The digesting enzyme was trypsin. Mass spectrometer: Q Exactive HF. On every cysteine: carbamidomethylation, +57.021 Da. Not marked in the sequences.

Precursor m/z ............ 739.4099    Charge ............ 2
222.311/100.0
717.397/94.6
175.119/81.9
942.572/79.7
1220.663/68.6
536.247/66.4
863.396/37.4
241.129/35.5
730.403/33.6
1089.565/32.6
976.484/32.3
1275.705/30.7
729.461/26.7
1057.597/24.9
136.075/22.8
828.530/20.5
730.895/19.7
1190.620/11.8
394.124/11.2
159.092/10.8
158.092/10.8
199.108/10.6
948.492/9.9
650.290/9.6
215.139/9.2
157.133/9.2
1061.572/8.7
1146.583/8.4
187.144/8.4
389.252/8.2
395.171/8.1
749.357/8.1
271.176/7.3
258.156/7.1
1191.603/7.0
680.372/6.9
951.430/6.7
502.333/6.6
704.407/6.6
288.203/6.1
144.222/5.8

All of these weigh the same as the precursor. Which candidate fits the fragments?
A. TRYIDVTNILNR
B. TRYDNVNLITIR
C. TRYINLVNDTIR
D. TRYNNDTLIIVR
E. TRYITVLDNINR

B

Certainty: almost certain
Explained peaks:
136.075	imm. Y
158.092	y(1)-NH3
175.119	y(1)
187.144	internal IT-CO
215.139	internal IT
241.129	b(2)-NH3
258.156	b(2)
271.176	y(2)-NH3
288.203	y(2)
389.252	y(3)
502.333	y(4)
536.247	b(4)
650.290	b(5)
680.372	y(11)-NH3(2+)
729.461	y(6)
730.403	p-H2O(2+)
730.895	p-NH3(2+)
749.357	b(6)
828.530	y(7)
863.396	b(7)
942.572	y(8)
948.492	a(8)
976.484	b(8)
1057.597	y(9)
1061.572	a(9)
1089.565	b(9)
1190.620	b(10)
1220.663	y(10)